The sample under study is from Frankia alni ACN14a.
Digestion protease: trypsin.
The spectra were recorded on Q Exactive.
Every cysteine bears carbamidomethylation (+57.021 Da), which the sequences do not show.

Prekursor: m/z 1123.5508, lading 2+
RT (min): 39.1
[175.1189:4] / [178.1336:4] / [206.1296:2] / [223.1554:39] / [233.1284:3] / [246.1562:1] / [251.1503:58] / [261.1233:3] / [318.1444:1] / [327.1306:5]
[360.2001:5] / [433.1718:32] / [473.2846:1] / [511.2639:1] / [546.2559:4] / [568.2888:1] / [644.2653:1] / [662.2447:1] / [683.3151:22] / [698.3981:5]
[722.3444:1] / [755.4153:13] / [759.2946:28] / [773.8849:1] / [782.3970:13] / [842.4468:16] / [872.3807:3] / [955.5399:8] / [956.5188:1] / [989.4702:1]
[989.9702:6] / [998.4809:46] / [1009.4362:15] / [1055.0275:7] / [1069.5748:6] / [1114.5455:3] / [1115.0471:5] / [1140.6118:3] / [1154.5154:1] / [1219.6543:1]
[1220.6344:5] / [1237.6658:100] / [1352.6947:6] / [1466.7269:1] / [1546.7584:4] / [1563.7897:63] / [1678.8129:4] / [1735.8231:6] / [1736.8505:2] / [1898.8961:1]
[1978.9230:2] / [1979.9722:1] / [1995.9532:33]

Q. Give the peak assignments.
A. [(175.1189, "y1"), (246.1562, "y2"), (360.2001, "y3"), (473.2846, "y4"), (698.3981, "y6"), (755.4153, "y7"), (842.4468, "y8"), (955.5399, "y9"), (1069.5748, "y10"), (1140.6118, "y11"), (1237.6658, "y12"), (1352.6947, "y13"), (1466.7269, "y14"), (1563.7897, "y15"), (782.3970, "y15^2"), (1678.8129, "y16"), (1735.8231, "y17"), (1898.8961, "y18"), (1995.9532, "y19"), (998.4809, "y19^2"), (1055.0275, "y20^2"), (251.1503, "b2"), (511.2639, "b4"), (568.2888, "b5"), (683.3151, "b6"), (1009.4362, "b9"), (1219.6543, "y12-H2O"), (1220.6344, "y12-NH3"), (1546.7584, "y15-NH3"), (773.8849, "y15-NH3^2"), (1978.9230, "y19-NH3"), (989.4702, "y19-H2O^2"), (989.9702, "y19-NH3^2"), (223.1554, "a2"), (1114.5455, "p-H2O^2"), (1115.0471, "p-NH3^2"), (233.1284, "PY-CO internal"), (261.1233, "PY internal"), (318.1444, "PYG internal"), (327.1306, "DPN internal"), (433.1718, "PYGD internal"), (644.2653, "PYGDPN internal")]

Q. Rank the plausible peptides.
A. HLPYGDPNDPANLSGPQINAR, 99%

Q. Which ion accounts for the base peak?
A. m/z 1237.6658 represents y12, namely the last 12 residues (PANLSGPQINAR), charge 1+.